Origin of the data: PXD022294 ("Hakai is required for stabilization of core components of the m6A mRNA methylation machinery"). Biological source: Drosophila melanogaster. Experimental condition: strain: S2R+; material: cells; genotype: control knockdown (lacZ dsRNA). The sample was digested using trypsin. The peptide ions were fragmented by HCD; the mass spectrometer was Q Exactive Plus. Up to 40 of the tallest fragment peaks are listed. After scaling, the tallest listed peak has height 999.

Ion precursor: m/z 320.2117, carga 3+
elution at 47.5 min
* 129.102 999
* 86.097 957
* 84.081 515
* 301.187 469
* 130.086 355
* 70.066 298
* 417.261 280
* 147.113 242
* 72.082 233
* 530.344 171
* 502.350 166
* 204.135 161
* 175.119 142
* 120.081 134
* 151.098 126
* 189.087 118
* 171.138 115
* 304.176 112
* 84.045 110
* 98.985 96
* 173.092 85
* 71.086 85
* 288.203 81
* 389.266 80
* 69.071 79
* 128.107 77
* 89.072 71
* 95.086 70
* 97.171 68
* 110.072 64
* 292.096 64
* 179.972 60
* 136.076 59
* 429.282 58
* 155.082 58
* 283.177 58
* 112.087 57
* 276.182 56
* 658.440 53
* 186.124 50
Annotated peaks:
y1: 147.113
y2: 204.135
y3: 301.187
y3++: 151.098
y4: 429.282
b2: 304.176
b3: 417.261
b4: 530.344
b5: 658.440
y1-H2O: 129.102
y1-NH3: 130.086
y2-H2O: 186.124
y3-H2O: 283.177
a2: 276.182
a3: 389.266
a4: 502.350
int PG: 155.082
imm(P): 70.066
imm(K-NH3): 84.081
imm(L/I): 86.097
imm(R-NH3): 112.087
imm(F): 120.081
Candidates, best first: {"RFLIKPGK": 0.99}
Molecular formula: C46H79N13O9; Precursor mass error: +0.9 ppm; Bond coverage: 6 of 7